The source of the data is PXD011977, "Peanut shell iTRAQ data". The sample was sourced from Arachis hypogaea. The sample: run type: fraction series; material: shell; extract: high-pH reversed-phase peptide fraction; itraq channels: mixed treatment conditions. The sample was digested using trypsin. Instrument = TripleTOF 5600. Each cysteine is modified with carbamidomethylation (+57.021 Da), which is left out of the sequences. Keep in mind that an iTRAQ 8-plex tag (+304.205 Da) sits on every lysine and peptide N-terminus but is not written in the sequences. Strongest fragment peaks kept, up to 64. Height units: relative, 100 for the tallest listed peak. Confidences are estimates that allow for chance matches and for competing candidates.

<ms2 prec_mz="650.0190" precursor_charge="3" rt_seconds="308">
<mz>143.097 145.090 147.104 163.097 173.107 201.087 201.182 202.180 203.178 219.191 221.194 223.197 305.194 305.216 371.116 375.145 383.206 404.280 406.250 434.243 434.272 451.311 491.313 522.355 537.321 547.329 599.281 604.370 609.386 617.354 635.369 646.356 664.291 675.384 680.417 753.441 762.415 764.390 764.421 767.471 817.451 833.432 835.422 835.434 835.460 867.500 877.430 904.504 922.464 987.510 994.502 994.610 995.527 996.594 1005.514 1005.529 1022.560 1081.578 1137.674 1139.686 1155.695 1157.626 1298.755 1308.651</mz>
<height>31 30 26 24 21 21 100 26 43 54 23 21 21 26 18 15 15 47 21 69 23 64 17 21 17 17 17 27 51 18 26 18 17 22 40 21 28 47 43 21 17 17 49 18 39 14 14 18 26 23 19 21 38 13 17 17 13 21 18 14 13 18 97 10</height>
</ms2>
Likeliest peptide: VSSGEASTASSASAK (99%)
Modifications: only the fixed ones
Molecular formula: C66[13C]14H138N22[15N]2O31
Calculated monoisotopic mass: 1947.0370 Da
Precursor mass error: -0.9 ppm
Matched intensity: 28%
Protein's organism: Arachis hypogaea
Neutral mass: 1947.035 Da
Residues whose order the peaks leave open: S3-G4, T8-S10
What each peak is: 451.31 (y1), 522.36 (y2), 609.39 (y3), 305.19 (y3 2+), 680.42 (y4), 767.47 (y5), 404.28 (b1), 491.31 (b2), 635.37 (b4), 764.42 (b5), 835.43 (b6), 922.46 (b7), 764.39 (y14-NH3 2+), 617.35 (b4-H2O), 817.45 (b6-H2O), 1005.51 (b8-H2O)